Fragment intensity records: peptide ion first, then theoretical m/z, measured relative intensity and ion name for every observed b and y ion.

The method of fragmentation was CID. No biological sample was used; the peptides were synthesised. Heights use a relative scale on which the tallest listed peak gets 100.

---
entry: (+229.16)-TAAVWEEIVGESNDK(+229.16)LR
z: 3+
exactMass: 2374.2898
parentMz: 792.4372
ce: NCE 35
mz: [288.203, 323.234, 331.218, 380.748, 402.255, 437.769, 473.292, 481.285, 545.806, 572.361, 574.317, 623.851, 645.461, 680.393, 744.915, 758.440, 760.488, 809.436, 874.531, 887.482, 902.476, 952.010, 961.563, 987.528, 1016.525, 1023.047, 1044.554, 1090.605, 1101.096, 1129.609, 1147.627, 1228.677, 1246.695, 1285.699, 1359.779, 1414.742, 1488.822, 1501.774, 1617.865, 1730.844, 1803.944]
ab: [4, 100, 14, 5, 20, 4, 68, 40, 6, 91, 26, 16, 26, 58, 24, 43, 16, 11, 9, 36, 56, 28, 21, 30, 76, 42, 20, 13, 64, 29, 69, 19, 28, 4, 6, 10, 5, 1, 3, 20, 2]
ion: ["y2", "y3²⁺", "b1", "y4²⁺", "b2", "y5²⁺", "b3", "y6²⁺", "y7²⁺", "b4", "y8²⁺", "y9²⁺", "y3", "y10²⁺", "y11²⁺", "b5", "y4", "y12²⁺", "y5", "b6", "y13²⁺", "y14²⁺", "y6", "y15²⁺", "b7", "y16²⁺", "b15²⁺", "y7", "b16²⁺", "b8", "y8", "b9", "y9", "b10", "y10", "b11", "y11", "b12", "y12", "b14", "y13"]

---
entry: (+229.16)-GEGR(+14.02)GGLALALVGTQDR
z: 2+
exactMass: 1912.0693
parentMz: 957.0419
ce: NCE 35
mz: [287.192, 416.234, 418.204, 430.235, 471.272, 473.256, 519.252, 527.814, 563.333, 576.274, 578.838, 607.349, 619.875, 635.859, 643.372, 669.409, 675.342, 697.919, 700.394, 720.918, 748.443, 749.428, 757.415, 788.426, 812.473, 813.950, 859.463, 870.500, 941.537, 972.547, 1043.584, 1054.621, 1125.658, 1156.668, 1213.690, 1238.742, 1270.711, 1337.810, 1394.832, 1440.828, 1495.879, 1497.850, 1623.938, 1626.892, 1738.965]
ab: [2, 11, 2, 6, 8, 6, 1, 5, 16, 13, 1, 1, 20, 3, 13, 31, 9, 13, 8, 1, 2, 77, 2, 7, 9, 6, 11, 100, 82, 9, 8, 6, 11, 4, 4, 9, 36, 16, 4, 1, 2, 2, 2, 2, 86]
ion: ["b1", "b2", "y3", "y8²⁺", "b8²⁺", "b3", "y4", "b9²⁺", "b10²⁺", "y5", "y11²⁺", "y12²⁺", "b11²⁺", "y13²⁺", "b4", "b12²⁺", "y6", "b13²⁺", "b5", "y14²⁺", "b14²⁺", "y15²⁺", "b6", "y7", "b15²⁺", "y16²⁺", "y8", "b7", "b8", "y9", "y10", "b9", "b10", "y11", "y12", "b11", "y13", "b12", "b13", "y14", "b14", "y15", "b15", "y16", "b16"]

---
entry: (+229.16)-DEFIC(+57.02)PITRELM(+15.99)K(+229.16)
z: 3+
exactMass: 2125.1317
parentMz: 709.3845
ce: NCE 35
mz: [345.197, 376.276, 474.240, 621.308, 681.358, 734.392, 826.957, 891.478, 894.423]
ab: [67, 67, 33, 33, 67, 33, 67, 100, 67]
ion: ["b1", "y1", "b2", "b3", "b9²⁺", "b4", "y11²⁺", "y12²⁺", "b5"]

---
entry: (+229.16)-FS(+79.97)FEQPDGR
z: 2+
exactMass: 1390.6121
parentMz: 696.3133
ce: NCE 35
mz: [232.140, 286.643, 347.167, 377.239, 444.220, 508.198, 544.237, 572.279, 701.321, 820.348, 848.390, 948.407, 1015.388, 1045.459, 1160.486, 1217.508]
ab: [100, 1, 5, 18, 49, 2, 14, 54, 6, 49, 68, 60, 6, 6, 70, 5]
ion: ["y2", "y5²⁺", "y3", "b1", "y4", "y8²⁺", "b2", "y5", "y6", "b4", "y7", "b5", "y8", "b6", "b7", "b8"]

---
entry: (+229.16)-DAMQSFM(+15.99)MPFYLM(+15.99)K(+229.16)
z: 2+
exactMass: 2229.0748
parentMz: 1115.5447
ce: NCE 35
mz: [345.197, 376.276, 416.234, 523.311, 547.275, 636.395, 675.333, 762.365, 778.382, 799.459, 842.411, 909.434, 943.450, 946.527, 1043.580, 1056.469, 1174.620, 1187.510, 1284.562, 1321.656, 1431.631, 1468.724, 1555.756, 1594.694, 1683.815, 1707.778, 1814.855, 1854.814, 1885.892]
ab: [12, 27, 10, 9, 13, 8, 21, 10, 7, 11, 2, 18, 11, 4, 100, 51, 36, 66, 4, 5, 13, 5, 8, 11, 3, 15, 3, 4, 8]
ion: ["b1", "y1", "b2", "y2", "b3", "y3", "b4", "b5", "y10²⁺", "y4", "y11²⁺", "b6", "y13²⁺", "y5", "y6", "b7", "y7", "b8", "b9", "y8", "b10", "y9", "y10", "b11", "y11", "b12", "y12", "b13", "y13"]

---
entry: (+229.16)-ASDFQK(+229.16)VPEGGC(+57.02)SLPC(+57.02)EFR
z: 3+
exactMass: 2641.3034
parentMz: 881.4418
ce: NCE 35
mz: [301.207, 322.187, 388.239, 451.230, 503.266, 534.734, 568.329, 611.261, 617.863, 650.335, 666.390, 704.803, 708.313, 730.911, 754.337, 759.422, 778.393, 787.933, 821.397, 867.948, 908.429, 911.464, 932.966, 968.006, 996.995, 1016.532, 1068.460, 1070.530, 1096.548, 1125.482, 1128.043, 1135.651, 1161.069, 1171.559, 1182.503, 1234.720, 1311.546, 1408.598, 1507.667, 1935.005]
ab: [4, 10, 4, 1, 45, 2, 52, 1, 100, 5, 4, 7, 28, 39, 1, 6, 10, 7, 6, 3, 6, 17, 7, 27, 5, 1, 3, 65, 3, 5, 3, 7, 24, 12, 25, 27, 3, 64, 5, 1]
ion: ["b1", "y2", "b2", "y3", "b3", "y8²⁺", "b6²⁺", "y4", "b7²⁺", "b4", "b8²⁺", "y12²⁺", "y5", "b9²⁺", "y13²⁺", "b10²⁺", "b5", "b11²⁺", "y6", "b12²⁺", "y7", "b13²⁺", "y14²⁺", "b14²⁺", "y15²⁺", "b15²⁺", "y8", "y16²⁺", "b16²⁺", "y9", "y17²⁺", "b6", "b17²⁺", "y18²⁺", "y10", "b7", "y11", "y12", "y13", "b14"]

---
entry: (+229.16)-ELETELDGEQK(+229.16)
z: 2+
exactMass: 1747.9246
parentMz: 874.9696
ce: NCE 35
mz: [359.213, 376.276, 472.297, 504.334, 574.803, 601.339, 633.377, 690.398, 695.867, 702.387, 805.425, 831.430, 918.509, 944.514, 1047.552, 1059.541, 1116.562, 1148.600, 1245.605, 1277.642, 1373.663, 1390.726]
ab: [15, 9, 8, 17, 1, 23, 3, 100, 1, 9, 18, 28, 17, 12, 6, 82, 3, 20, 14, 9, 6, 12]
ion: ["b1", "y1", "b2", "y2", "y8²⁺", "b3", "y3", "y4", "y10²⁺", "b4", "y5", "b5", "y6", "b6", "y7", "b7", "b8", "y8", "b9", "y9", "b10", "y10"]

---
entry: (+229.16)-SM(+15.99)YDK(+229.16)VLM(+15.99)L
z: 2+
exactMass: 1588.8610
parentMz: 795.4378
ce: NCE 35
mz: [279.137, 317.202, 392.221, 464.238, 550.297, 563.823, 599.831, 627.301, 656.373, 729.891, 742.328, 848.548, 963.575, 1099.586, 1126.638, 1198.654, 1273.673, 1311.738]
ab: [2, 5, 2, 2, 14, 2, 47, 3, 100, 78, 82, 70, 6, 3, 5, 7, 3, 4]
ion: ["y2", "b1", "y3", "b2", "b5²⁺", "y7²⁺", "b6²⁺", "b3", "b7²⁺", "b8²⁺", "b4", "y5", "y6", "b5", "y7", "b6", "y8", "b7"]

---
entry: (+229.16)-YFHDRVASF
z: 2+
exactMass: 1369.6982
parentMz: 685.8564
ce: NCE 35
mz: [253.118, 393.234, 396.698, 416.209, 423.224, 474.748, 489.743, 524.282, 540.302, 559.801, 579.325, 603.317, 694.352, 792.388, 831.411, 948.489, 978.479, 1047.557, 1118.594]
ab: [2, 20, 6, 2, 2, 38, 8, 17, 19, 30, 97, 64, 11, 100, 17, 2, 32, 2, 3]
ion: ["y2", "b1", "b4²⁺", "y7²⁺", "y4", "b5²⁺", "y8²⁺", "b6²⁺", "b2", "b7²⁺", "y5", "b8²⁺", "y6", "b4", "y7", "b5", "y8", "b6", "b7"]

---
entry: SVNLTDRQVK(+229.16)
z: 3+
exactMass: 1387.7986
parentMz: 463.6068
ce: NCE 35
mz: [187.108, 301.151, 302.205, 376.276, 380.256, 393.709, 414.235, 437.769, 475.344, 488.293, 507.272, 515.282, 544.835, 601.856, 603.403]
ab: [8, 3, 1, 12, 2, 2, 6, 8, 3, 19, 10, 3, 8, 100, 9]
ion: ["b2", "b3", "y3²⁺", "y1", "y4²⁺", "b7²⁺", "b4", "y5²⁺", "y2", "y6²⁺", "b9²⁺", "b5", "y7²⁺", "y8²⁺", "y3"]